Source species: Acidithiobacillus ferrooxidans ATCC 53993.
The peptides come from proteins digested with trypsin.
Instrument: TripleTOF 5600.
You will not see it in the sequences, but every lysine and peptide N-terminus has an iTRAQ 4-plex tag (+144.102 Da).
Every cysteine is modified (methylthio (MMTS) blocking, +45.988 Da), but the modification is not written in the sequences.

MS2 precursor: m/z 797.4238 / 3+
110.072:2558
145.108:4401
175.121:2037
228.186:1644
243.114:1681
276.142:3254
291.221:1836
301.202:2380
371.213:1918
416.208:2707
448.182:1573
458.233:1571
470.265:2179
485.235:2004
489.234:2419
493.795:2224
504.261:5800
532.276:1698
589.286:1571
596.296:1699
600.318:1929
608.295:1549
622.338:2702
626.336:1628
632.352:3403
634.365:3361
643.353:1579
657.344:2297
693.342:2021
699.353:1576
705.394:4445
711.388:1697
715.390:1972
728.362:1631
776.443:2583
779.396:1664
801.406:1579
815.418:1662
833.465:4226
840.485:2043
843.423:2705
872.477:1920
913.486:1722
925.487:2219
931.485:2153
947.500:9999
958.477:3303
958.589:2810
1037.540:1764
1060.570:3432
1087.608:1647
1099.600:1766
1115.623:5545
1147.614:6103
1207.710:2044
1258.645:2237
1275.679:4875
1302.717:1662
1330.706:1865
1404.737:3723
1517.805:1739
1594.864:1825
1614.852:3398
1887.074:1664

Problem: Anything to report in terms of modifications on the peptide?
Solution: Negative.

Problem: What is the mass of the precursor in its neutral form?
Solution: 2389.250 Da, from (m/z − 1.00728) × 3.

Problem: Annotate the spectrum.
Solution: 175.121 is y(1)+, 634.365 is y(5)+, 705.394 is y(6)+, 833.465 is y(7)+, 947.500 is y(8)+, 1060.570 is y(9)+, 1147.614 is y(10)+, 1275.679 is y(11)+, 1404.737 is y(12)+, 1517.805 is y(13)+, 1614.852 is y(14)+, 1887.074 is y(15)+, 504.261 is b(3)+, 776.443 is b(4)+, 493.795 is b(6)++, 1115.623 is b(7)+, 622.338 is b(8)++, 1330.706 is b(9)+, 470.265 is y(4)-NH3+, 1258.645 is y(11)-NH3+, 657.344 is b(9)-NH3++, 1099.600 is b(17)-H2O++, 145.108 is whole tag

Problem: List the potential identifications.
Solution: MIDKPLEQSINQAFQIAR
ID confidence: firm, 99%

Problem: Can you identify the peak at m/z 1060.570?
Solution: Peak at m/z 1060.570, assigned y(9)+: the last 9 residues (INQAFQIAR), charge 1+.